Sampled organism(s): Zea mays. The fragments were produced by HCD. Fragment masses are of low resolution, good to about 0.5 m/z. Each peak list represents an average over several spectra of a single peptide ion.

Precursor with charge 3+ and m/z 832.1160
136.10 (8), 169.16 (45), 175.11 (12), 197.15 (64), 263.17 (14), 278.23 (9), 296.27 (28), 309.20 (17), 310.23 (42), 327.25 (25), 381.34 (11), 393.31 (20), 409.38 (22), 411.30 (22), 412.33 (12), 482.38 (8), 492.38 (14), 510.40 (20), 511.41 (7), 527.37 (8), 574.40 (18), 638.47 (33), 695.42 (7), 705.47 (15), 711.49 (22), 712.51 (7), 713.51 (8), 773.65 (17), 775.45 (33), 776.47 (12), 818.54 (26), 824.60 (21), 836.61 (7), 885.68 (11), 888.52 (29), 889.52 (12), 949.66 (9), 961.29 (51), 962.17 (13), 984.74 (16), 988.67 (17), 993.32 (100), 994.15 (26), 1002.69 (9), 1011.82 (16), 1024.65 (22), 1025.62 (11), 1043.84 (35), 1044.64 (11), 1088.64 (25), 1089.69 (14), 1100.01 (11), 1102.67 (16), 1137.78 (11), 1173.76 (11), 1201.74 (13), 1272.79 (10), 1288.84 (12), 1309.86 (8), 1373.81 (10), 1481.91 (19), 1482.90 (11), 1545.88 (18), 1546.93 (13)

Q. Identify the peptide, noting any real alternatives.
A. VPVLTPTQIGDTALSILHSM[Oxidation]ASAR (99%)

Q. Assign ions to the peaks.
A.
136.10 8 unknown
169.16 45 a2
175.11 12 y1
197.15 64 b2
263.17 14 unknown
278.23 9 b3-H2O
296.27 28 b3
309.20 17 unknown
310.23 42 unknown
327.25 25 unknown
381.34 11 a4
393.31 20 unknown
409.38 22 b4
411.30 22 unknown
412.33 12 unknown
482.38 8 a5
492.38 14 b5-H2O
510.40 20 b5
511.41 7 b5 isotope
527.37 8 unknown
574.40 18 unknown
638.47 33 y6
695.42 7 unknown
705.47 15 unknown
711.49 22 unknown
712.51 7 unknown
713.51 8 unknown
773.65 17 y15^2+
775.45 33 y7
776.47 12 y7 isotope
818.54 26 b8-H2O
824.60 21 unknown
836.61 7 b8
885.68 11 unknown
888.52 29 y8
889.52 12 y8 isotope
949.66 9 b9
961.29 51 unknown
962.17 13 unknown
984.74 16 unknown
988.67 17 b10-H2O
993.32 100 y19^2+
994.15 26 unknown
1002.69 9 unknown
1011.82 16 unknown
1024.65 22 unknown
1025.62 11 unknown
1043.84 35 y20^2+
1044.64 11 unknown
1088.64 25 y10
1089.69 14 y10 isotope
1100.01 11 y21^2+
1102.67 16 unknown
1137.78 11 unknown
1173.76 11 unknown
1201.74 13 y11
1272.79 10 y12
1288.84 12 unknown
1309.86 8 unknown
1373.81 10 y13
1481.91 19 unknown
1482.90 11 unknown
1545.88 18 y15
1546.93 13 y15 isotope

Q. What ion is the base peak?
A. That's y19^2+ at m/z 993.32, in other words the last 19 residues (PTQIGDTALSILHSMASAR), charge 2+.